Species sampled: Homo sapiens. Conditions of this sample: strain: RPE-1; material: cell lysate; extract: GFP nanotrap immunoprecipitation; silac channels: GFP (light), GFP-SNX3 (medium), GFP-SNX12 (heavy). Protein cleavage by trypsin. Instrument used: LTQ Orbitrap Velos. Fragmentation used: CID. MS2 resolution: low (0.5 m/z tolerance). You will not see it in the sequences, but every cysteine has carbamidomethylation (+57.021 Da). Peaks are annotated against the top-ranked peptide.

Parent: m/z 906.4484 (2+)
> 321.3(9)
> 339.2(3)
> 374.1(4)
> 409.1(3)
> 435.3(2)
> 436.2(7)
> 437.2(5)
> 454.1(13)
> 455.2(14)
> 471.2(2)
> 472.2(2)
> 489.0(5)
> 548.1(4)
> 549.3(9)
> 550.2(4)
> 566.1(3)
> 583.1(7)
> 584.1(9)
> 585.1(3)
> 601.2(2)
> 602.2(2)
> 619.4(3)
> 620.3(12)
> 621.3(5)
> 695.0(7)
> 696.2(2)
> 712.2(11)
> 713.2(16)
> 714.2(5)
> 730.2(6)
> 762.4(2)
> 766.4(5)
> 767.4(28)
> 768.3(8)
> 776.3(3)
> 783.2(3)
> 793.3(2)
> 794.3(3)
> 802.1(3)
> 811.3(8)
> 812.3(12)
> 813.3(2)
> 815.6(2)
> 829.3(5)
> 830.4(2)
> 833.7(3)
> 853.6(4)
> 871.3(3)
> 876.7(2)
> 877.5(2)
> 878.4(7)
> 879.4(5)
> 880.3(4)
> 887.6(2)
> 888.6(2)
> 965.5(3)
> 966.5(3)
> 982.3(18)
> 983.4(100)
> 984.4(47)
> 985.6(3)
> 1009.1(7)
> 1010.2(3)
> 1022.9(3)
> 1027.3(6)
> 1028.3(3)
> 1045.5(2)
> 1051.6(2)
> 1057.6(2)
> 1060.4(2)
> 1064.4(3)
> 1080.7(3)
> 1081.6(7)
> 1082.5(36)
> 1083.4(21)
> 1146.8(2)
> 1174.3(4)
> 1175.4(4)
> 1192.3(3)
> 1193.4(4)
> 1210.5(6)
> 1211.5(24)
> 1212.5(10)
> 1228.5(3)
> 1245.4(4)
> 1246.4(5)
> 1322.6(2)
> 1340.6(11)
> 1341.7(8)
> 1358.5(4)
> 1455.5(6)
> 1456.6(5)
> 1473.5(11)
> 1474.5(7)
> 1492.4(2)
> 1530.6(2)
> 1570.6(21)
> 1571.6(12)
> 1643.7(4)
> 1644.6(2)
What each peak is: 321.3 is y3, 436.2 is y4, 454.1 is b4-H2O, 455.2 is b4-NH3, 472.2 is b4, 549.3 is y5, 583.1 is b5-H2O, 584.1 is b5-NH3, 585.1 is b5-NH3 13C, 601.2 is b5, 620.3 is y6, 621.3 is y6 13C, 712.2 is b6-H2O, 713.2 is b6-NH3, 714.2 is b6-NH3 13C, 730.2 is b6, 767.4 is y7, 768.3 is y7 13C, 811.3 is b7-H2O, 812.3 is b7-NH3, 813.3 is b7-NH3 13C, 829.3 is b7, 830.4 is b7 13C, 878.4 is y8-H2O, 965.5 is y9-H2O, 966.5 is y9-NH3, 983.4 is y9, 984.4 is y9 13C, 1027.3 is b9-H2O, 1064.4 is y10-H2O, 1082.5 is y10, 1083.4 is y10 13C, 1174.3 is b10-H2O, 1175.4 is b10-NH3, 1211.5 is y11, 1212.5 is y11 13C, 1245.4 is b11-H2O, 1246.4 is b11-NH3, 1322.6 is y12-H2O, 1340.6 is y12, 1341.7 is y12 13C, 1358.5 is b12-H2O, 1473.5 is b13-H2O, 1530.6 is b14-H2O, 1570.6 is y14, 1571.6 is y14 13C, 1643.7 is b15-H2O
Candidate: QLDDEEVSEFALDGLK(+4) - near certain
Modifications: a SILAC label on K16; Chemical formula: C78H118[2H]4N18O31; Calculated mass: 1810.8774 Da; Precursor error: +2.6 ppm; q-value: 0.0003; Source protein: Stalled ribosome sensor GCN1 (GCN1, Q92616); Position in protein: 2051-2066; Organism: Homo sapiens; Stretches of unproven order: Q1-L2, S8-E9, G14-K16